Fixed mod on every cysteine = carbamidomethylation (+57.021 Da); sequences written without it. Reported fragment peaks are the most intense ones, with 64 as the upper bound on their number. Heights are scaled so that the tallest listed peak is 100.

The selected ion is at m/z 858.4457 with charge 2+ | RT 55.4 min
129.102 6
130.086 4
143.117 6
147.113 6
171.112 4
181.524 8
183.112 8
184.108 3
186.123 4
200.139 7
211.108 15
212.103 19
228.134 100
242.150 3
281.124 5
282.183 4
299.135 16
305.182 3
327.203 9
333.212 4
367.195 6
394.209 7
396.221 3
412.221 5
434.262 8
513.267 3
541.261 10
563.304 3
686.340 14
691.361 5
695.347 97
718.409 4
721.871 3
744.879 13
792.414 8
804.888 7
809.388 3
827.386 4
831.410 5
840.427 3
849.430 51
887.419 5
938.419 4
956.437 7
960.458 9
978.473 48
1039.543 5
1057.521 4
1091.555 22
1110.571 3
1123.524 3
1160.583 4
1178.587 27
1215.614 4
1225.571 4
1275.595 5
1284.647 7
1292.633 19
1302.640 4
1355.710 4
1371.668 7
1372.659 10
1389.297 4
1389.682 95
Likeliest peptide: LNVPNSLEGTQETSVK (0.99)
Modifications: none
Chemical formula: C72H122N20O28
Error: +1.8 ppm
Share of listed intensity explained: 82%
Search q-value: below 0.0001
Neutral mass: 1714.877 Da
Order not shown by the fragments: L1-N2, S14-V15
Peaks accounted for:
y1-H2O 129.10
y1-NH3 130.09
y1 147.11
internal PN-CO 184.11
a2 200.14
b2-NH3 211.11
internal PN 212.10
b2 228.13
internal PNS-H2O 281.12
internal PNS 299.14
b3 327.20
y3 333.21
internal PNSL 412.22
y4 434.26
internal PNSLE 541.26
y5 563.30
y13-H2O²⁺ 686.34
y6 691.36
y13²⁺ 695.35
y14²⁺ 744.88
y7 792.41
y8 849.43
y9-H2O 960.46
y9 978.47
y10 1091.56
y11-H2O 1160.58
y11 1178.59
y12-NH3 1275.60
y12 1292.63
y13-H2O 1371.67
y13-NH3 1372.66
y13 1389.68

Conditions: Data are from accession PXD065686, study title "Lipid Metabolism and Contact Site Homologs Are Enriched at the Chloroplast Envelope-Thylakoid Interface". Sample origin: Lathyrus oleraceus. Conditions of this sample: material: chloroplast membrane fraction; extract: sucrose gradient membrane fraction, in-gel tryptic digest. Protein digestion was performed with trypsin. Acquired on Orbitrap Eclipse.